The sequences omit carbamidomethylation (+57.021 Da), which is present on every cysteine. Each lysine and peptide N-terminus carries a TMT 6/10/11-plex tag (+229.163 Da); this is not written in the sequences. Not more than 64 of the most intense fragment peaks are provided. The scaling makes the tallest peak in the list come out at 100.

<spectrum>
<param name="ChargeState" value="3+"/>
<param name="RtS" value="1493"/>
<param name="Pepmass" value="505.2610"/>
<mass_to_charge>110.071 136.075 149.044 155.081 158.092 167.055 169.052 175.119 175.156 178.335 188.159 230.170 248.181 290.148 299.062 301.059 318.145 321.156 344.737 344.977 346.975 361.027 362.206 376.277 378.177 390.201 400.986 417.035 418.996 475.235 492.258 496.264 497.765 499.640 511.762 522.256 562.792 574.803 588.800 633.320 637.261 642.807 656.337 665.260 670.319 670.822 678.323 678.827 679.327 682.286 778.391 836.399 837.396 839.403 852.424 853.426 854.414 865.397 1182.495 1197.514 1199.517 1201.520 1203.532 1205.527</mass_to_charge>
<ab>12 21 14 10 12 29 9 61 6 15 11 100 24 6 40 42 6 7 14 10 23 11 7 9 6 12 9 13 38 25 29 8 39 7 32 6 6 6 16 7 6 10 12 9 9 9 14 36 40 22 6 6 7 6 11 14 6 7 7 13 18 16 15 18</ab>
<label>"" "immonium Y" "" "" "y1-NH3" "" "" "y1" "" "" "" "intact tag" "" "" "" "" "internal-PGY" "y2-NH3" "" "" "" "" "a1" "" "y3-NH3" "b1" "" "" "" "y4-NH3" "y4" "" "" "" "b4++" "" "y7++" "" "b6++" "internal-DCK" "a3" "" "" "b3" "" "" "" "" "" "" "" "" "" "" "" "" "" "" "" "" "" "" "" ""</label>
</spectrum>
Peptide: CDCKPGYR 99%
Modified residues: only the fixed ones
Elemental formula: C58[13C]8H106N16[15N]2O18S2
Calculated mass: 1512.7583 Da
Error: +1.9 ppm
Share of listed intensity explained: 34%
Backbone bonds with an ion: 5 of 7
Order not fixed by the main ion series: D2-C3, P5-G6

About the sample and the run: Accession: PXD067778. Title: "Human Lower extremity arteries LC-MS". The sample was taken from Homo sapiens. Experimental condition: material: lower extremity artery. Digestion protease: trypsin. Fragment spectra were generated by HCD and measured on TripleTOF 5600.